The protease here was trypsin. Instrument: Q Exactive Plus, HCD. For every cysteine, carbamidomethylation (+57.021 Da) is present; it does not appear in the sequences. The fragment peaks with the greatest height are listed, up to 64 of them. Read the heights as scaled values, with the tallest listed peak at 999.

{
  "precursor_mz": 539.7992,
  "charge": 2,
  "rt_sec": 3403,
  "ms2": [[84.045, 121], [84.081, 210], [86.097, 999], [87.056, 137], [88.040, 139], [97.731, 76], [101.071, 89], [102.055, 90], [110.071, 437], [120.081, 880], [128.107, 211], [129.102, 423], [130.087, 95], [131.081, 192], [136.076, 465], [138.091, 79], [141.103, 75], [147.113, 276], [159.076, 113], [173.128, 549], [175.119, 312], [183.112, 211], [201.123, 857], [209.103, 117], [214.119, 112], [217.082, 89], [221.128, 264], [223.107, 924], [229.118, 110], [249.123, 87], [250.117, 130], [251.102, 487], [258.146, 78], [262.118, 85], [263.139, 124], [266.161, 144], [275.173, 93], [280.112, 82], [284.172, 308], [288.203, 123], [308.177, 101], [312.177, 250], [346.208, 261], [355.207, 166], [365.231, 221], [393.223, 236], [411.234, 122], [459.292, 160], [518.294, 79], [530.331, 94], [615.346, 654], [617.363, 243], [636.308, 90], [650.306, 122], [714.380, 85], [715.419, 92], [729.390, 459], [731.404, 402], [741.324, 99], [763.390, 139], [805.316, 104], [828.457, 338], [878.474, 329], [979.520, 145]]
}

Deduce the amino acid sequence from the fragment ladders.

The precursor is at m/z 539.7992, its charge is 2+, and its neutral mass is 1077.584 Da.

We read the y series from the C-terminus, starting from water plus a proton (19.018):
y1 147.113: +128.095 = K
y2 275.173: +128.060 = Q
y3 346.208: +71.035 = A
y4 459.292: +113.084 = L/I
y5 530.331: +71.039 = A
y6 617.363: +87.032 = S
y7 731.404: +114.041 = N
y8 878.474: +147.070 = F
y9 979.520: +101.046 = T
From the last y ion up to MH+: 99.07 = V

The spectrum matches VTFNSALAQK, whose calculated mass is 1077.582 Da. Telling L from I takes more than these masses.

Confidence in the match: secure
What each peak is: 84.045: imm(Q-17); 84.081: imm(K-17); 86.097: imm(L/I); 87.056: imm(N); 101.071: imm(Q); 120.081: imm(F); 129.102: y1-18; 130.087: y1-17; 147.113: y1; 173.128: a2; 183.112: b2-18; 201.123: b2; 258.146: y2-17; 275.173: y2; 346.208: y3; 459.292: y4; 530.331: y5; 617.363: y6; 714.380: y7-17; 731.404: y7; 878.474: y8; 979.520: y9